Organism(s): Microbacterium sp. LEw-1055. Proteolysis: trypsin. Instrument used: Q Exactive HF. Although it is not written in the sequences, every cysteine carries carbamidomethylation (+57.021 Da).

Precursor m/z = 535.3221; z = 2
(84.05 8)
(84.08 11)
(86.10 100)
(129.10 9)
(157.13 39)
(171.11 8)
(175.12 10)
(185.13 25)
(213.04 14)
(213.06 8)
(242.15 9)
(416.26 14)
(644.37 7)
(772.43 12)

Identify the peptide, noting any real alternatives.
1. ALLGAIDAVAR 99%

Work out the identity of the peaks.
175.12 y1 | 416.26 y4 | 644.37 y6 | 772.43 y8 | 185.13 b2 | 157.13 a2 | 171.11 int LG | 242.15 int LGA | 86.10 imm L/I

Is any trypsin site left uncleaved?
No missed sites.